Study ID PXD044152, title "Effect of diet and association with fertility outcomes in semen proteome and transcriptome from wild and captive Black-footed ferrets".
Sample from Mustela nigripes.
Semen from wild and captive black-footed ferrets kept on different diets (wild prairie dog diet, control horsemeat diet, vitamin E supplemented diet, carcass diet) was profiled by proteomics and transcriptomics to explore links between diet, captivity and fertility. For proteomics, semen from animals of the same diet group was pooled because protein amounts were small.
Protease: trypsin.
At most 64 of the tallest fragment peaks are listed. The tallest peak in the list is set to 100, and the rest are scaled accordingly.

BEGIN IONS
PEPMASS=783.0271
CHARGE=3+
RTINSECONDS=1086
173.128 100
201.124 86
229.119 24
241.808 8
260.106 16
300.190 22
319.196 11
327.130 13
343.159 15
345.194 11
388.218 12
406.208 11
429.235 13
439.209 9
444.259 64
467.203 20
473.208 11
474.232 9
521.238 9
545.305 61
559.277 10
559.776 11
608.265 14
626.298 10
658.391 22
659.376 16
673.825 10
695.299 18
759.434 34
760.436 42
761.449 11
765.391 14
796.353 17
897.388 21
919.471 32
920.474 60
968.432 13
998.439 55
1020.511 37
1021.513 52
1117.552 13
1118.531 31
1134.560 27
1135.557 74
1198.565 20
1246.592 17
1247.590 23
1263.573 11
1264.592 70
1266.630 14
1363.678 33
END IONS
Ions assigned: 406.208 y4 | 521.238 y5 | 608.265 y6 | 695.299 y7 | 796.353 y8 | 897.388 y9 | 998.439 y10 | 1198.565 y12 | 260.106 b3 | 474.232 b5
Likeliest peptide: MAGLTSSGGNSSVTVTTTSSN[Deamidated]SSGR [good]
PTMs: deamidation on N21 | Calculated mass: 2346.0605 Da | Error: -0.4 ppm | Explained intensity: 14% | Bonds covered: 10 of 24 | Protein: Keratin, type I cytoskeletal 13 (LOC101680039, A0A8U0V1K4) | Location: 416-440 | Residues whose order the peaks leave open: M1-G3, L4-T5, S6-V13, T14-V15, S22-R25